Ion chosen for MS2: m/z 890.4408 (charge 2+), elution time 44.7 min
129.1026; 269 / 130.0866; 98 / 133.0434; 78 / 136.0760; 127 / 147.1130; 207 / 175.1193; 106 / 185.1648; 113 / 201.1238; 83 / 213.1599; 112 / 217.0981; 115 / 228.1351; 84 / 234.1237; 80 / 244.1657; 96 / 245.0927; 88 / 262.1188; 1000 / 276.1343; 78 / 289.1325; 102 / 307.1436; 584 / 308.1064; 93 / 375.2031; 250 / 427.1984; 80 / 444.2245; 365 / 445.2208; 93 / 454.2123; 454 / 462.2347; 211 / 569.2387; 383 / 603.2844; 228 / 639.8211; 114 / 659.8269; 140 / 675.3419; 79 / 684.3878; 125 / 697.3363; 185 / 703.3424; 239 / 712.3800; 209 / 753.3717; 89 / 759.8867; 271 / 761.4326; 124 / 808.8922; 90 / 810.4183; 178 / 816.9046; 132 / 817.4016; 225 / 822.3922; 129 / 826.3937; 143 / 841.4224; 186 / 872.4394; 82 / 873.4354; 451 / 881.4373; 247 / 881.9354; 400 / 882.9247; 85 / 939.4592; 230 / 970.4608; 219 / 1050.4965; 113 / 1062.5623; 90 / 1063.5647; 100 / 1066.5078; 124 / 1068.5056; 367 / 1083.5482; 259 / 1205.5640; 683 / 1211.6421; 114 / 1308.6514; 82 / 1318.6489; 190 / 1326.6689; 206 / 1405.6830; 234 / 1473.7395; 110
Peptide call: FNLSLHEELKDFC[Carbamidomethyl]K - confident, 99%
Error: +0.5 ppm
Share of listed intensity explained: 80%
Cleavages seen: 13 of 13
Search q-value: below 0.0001
Protein: PAS domain-containing protein (GPY51_04735, A0A6L9JJW5)
Location: 196-209
Protein's organism: Photorhabdus laumondii
Residues whose order the peaks leave open: none
Assigned peaks:
262.1188,b2
1205.5640,y9
307.1436,y2
454.2123,y3
881.9354,precursor-NH3²⁺
569.2387,y4
1068.5056,y8
444.2245,b4-H2O
759.8867,y12²⁺
129.1026,y1-H2O
1083.5482,b9
375.2031,b3
881.4373,precursor-H2O²⁺
703.3424,y11²⁺
1405.6830,y11
939.4592,y7
603.2844,y9²⁺
817.4016,y13²⁺ iso1
970.4608,b8
462.2347,b4
712.3800,b6
147.1130,y1
1326.6689,b11
1318.6489,y10
841.4224,b7
697.3363,y5
810.4183,y6
659.8269,y10²⁺
816.9046,y13²⁺
684.3878,a6
1211.6421,b10
1050.4965,y8-H2O
1473.7395,b12
289.1325,y2-H2O
130.0866,y1-NH3
445.2208,b4-H2O iso1
308.1064,internal FC[Carbamidomethyl]
245.0927,b2-NH3
228.1351,internal NL
201.1238,internal LS
1308.6514,b11-H2O
234.1237,a2
133.0434,imm(C(cam))

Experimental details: Sample: Photorhabdus laumondii. Cell pellets lysed in deoxycholate buffer, reduced with TCEP, alkylated with chloroacetamide, trypsin digested, desalted on C18 spin columns; nanoLC C18 30 min gradient on Q Exactive Plus, label-free quantification. The protease here was trypsin.